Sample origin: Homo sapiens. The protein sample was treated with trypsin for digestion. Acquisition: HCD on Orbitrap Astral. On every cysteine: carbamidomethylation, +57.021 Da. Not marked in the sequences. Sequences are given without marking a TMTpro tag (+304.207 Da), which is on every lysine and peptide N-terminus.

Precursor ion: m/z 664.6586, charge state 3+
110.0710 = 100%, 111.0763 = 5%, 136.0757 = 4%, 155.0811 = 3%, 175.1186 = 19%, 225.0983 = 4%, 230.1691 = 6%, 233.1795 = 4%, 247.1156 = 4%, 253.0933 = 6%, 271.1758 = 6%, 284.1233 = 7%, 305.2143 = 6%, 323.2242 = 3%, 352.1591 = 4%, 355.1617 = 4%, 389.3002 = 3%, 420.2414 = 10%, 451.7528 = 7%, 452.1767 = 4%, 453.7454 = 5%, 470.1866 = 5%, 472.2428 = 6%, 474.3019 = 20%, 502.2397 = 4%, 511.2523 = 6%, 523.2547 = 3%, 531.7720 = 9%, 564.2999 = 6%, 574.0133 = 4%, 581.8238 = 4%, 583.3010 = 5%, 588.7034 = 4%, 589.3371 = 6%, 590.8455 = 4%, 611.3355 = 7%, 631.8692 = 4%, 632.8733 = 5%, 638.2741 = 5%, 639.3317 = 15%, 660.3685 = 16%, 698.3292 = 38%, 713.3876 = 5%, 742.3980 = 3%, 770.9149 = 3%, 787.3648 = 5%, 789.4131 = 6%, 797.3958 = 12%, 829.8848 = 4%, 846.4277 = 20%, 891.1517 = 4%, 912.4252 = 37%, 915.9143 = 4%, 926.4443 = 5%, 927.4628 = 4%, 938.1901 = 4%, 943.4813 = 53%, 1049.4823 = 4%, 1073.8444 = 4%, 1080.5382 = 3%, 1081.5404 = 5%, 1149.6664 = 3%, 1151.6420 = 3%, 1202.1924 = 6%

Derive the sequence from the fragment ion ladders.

The neutral mass of the precursor (m/z 664.6586, 3+) is 1990.954 Da.

The y-ion series, read from the C-terminus, with a start of 19.018 (water plus a proton):
y1 175.1186: +156.1008 = R
y ion 474.3019: +299.1833 = possibly L/I + W (order not shown)
y ion 660.3685: +186.0666 = possibly W, or A + D, or E + G (order not shown)
y ion 789.4131: +129.0446 = E
y ion 846.4277: +57.0146 = G
y ion 943.4813: +97.0536 = P
y ion 1080.5382: +137.0569 = H
From: last y ion; to: whole peptide (MH+); difference: 911.42 = unidentified residues

b fragments, read from the N-terminus, starting with one proton (1.007):
b1 420.2414: +419.2341 = D with the terminal +304.21
b2 583.3010: +163.0596 = Y
b3 698.3292: +115.0282 = D
b4 797.3958: +99.0666 = V
b5 912.4252: +115.0294 = D
b6 1049.4823: +137.0571 = H

These singly charged ions give only part of the sequence: DYDVDHPGE<186.0666><299.1833>R.

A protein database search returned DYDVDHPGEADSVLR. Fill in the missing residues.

The gap of 186.0666 is AD, calculated 186.064.
The gap of 299.1833 is SVL, calculated 299.185.
The whole peptide comes to 1990.956 Da, against 1990.954 measured.

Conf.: very high, 99%
Matched peaks:
175.1186: y1
474.3019: y4
660.3685: y6
789.4131: y7
846.4277: y8
943.4813: y9
472.2428: y9++
1080.5382: y10
420.2414: b1
583.3010: b2
698.3292: b3
797.3958: b4
912.4252: b5
1049.4823: b6
271.1758: y2-NH3
531.7720: y10-H2O++
155.0811: internal PG
225.0983: internal DH-CO
253.0933: internal DH
284.1233: internal PGE
352.1591: internal VDH
355.1617: internal PGEA
470.1866: internal PGEAD
110.0710: imm(H)
136.0757: imm(Y)
305.2143: cleaved tag